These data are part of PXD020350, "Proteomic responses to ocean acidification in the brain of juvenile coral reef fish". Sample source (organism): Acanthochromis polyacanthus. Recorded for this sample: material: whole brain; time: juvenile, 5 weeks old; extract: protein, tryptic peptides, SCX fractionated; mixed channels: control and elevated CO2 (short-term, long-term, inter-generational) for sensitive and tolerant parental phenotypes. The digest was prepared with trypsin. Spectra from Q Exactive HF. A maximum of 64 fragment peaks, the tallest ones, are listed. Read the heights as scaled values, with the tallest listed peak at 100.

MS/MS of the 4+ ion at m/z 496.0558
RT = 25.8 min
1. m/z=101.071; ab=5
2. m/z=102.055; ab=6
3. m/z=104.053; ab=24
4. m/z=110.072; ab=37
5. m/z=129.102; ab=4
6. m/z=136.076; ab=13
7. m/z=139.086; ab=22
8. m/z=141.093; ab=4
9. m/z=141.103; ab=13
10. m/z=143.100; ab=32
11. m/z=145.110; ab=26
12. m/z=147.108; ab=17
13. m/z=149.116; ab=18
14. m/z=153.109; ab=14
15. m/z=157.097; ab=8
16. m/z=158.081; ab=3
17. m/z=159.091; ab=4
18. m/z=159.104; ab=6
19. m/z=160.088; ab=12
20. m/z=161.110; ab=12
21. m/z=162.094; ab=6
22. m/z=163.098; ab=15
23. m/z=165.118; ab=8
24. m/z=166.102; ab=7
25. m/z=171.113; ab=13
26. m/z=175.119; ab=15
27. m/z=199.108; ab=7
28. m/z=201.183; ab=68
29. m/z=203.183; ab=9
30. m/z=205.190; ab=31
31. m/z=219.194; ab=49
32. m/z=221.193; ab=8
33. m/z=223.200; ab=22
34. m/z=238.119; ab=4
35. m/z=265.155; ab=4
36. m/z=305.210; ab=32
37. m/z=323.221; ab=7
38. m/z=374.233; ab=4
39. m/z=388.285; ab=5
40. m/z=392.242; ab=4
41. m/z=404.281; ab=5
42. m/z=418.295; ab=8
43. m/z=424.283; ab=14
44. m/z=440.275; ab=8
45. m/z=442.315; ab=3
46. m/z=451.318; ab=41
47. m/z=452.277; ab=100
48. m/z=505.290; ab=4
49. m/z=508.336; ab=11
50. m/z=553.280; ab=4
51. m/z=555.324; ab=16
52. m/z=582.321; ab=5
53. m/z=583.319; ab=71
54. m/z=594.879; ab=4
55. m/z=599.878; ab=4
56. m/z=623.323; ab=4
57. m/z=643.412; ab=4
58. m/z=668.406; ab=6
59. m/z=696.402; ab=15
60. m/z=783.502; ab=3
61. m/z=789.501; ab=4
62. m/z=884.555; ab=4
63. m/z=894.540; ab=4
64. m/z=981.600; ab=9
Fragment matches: 451.318 is y1 +K(itraq8); 442.315 is y2^2+ +K(itraq8); 594.879 is y5^2+ +TGF; 643.412 is y6^2+ +P; 452.277 is b1 +(itraq8)-F; 583.319 is b2 +M; 696.402 is b3 +L; 424.283 is a1; 555.324 is a2; 668.406 is a3; 104.053 is Imm-M; 305.210 is tag ion
What it could be: {"(itraq8)-FMLPTGFK(itraq8)K(itraq8)": "confident, 99%"}
Formula: C73[13C]21H153N20[15N]3O20S | Theoretical neutral mass: 1980.1999 Da | Share of listed intensity explained: 35% | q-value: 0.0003 | From protein: 60S ribosomal protein L32 (A0A3Q1G927) | Organism: Acanthochromis polyacanthus | Observed mass: 1980.194 Da | Residues the ladder does not order: T5-F7